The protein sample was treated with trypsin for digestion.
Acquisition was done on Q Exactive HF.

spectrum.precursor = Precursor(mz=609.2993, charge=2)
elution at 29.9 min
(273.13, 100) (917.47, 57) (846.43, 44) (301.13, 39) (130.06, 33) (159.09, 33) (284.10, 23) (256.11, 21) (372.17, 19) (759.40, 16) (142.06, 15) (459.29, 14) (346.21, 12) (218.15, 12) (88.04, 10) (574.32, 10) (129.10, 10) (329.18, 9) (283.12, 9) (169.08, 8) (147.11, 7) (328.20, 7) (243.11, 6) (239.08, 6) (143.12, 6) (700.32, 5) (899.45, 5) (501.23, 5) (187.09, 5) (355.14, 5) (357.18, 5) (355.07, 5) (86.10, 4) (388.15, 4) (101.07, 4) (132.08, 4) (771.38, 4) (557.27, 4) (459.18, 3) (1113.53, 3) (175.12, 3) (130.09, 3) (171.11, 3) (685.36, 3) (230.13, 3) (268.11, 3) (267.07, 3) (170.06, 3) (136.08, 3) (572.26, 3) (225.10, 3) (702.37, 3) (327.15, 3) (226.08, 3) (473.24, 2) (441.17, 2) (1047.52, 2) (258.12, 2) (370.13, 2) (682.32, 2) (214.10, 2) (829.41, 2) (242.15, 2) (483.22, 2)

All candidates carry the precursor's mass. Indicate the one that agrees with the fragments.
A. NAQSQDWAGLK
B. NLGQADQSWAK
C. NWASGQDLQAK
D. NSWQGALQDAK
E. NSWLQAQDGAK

C
Matched b and y ion counts: 1 for A, 2 for B, 11 for C, 4 for D and 2 for E.

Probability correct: 99%
Peak assignments: 86.10 Imm-L/I, 88.04 Imm-D, 101.07 Imm-Q, 129.10 y1-H2O, 130.09 y1-NH3, 147.11 y1, 159.09 Imm-W, 218.15 y2, 230.13 internal-WA-CO, 242.15 internal-LQ, 258.12 internal-WA, 273.13 a2, 283.12 b2-H2O, 284.10 b2-NH3, 301.13 b2, 328.20 y3-H2O, 329.18 y3-NH3, 346.21 y3, 355.14 b3-NH3, 357.18 internal-QDL, 372.17 b3, 388.15 internal-SGQD, 459.29 y4, 574.32 y5, 702.37 y6, 759.40 y7, 829.41 y8-NH3, 846.43 y8, 899.45 y9-H2O, 917.47 y9